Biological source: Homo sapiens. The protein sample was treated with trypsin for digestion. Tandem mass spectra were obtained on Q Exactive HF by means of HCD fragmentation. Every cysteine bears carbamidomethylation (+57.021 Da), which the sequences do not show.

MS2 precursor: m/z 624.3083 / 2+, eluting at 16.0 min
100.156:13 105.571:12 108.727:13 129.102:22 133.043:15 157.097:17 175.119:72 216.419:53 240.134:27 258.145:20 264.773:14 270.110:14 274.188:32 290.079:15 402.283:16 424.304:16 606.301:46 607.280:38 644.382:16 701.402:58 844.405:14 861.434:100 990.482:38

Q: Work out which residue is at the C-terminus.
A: R (arginine).

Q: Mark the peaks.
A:
* 175.12 = y1
* 274.19 = y2
* 402.28 = y3
* 644.38 = y5
* 701.40 = y6
* 861.43 = y7
* 990.48 = y8
* 157.10 = b2
* 258.15 = b3
* 844.41 = y7-17
* 240.13 = b3-18
* 129.10 = a2
* 290.08 = internal EC
* 133.04 = immonium C(cam)

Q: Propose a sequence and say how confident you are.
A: {"VGTECGNQKVR": "very high, 99%"}